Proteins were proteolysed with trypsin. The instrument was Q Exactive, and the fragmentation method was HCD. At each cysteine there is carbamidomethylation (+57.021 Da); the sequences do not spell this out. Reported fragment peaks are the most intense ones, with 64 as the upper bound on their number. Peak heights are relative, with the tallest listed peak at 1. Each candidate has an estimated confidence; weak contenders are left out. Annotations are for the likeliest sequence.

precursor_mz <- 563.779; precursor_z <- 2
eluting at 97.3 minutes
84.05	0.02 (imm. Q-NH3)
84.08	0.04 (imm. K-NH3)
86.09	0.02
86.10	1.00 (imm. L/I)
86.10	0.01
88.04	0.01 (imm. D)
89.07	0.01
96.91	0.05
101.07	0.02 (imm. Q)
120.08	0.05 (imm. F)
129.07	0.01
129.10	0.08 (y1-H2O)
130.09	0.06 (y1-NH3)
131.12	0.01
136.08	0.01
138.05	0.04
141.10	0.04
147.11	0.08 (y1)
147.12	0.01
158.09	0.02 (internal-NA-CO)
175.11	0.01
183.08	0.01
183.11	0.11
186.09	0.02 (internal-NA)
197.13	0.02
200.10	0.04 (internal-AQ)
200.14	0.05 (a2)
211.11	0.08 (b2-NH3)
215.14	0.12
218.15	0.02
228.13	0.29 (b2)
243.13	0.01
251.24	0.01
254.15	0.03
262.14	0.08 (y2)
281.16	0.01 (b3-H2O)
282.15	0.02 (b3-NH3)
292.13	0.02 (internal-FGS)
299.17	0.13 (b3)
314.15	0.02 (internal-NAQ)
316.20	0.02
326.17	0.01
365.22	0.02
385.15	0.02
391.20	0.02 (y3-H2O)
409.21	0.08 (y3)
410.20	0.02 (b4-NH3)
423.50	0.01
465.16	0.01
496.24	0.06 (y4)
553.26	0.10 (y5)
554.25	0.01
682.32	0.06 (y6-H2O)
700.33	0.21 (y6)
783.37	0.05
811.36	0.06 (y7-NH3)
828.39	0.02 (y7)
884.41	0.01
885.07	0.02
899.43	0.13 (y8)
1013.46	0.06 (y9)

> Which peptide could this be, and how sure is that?
INAQFGSFDK, very high

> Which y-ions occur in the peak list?
y1, y2, y3, y4, y5, y6, y7, y8 and y9.

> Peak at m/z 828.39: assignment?
The ion y7 gives the peak at m/z 828.39; it corresponds to the last 7 residues (QFGSFDK), charge 1+.

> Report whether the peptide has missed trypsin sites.
The peptide contains none.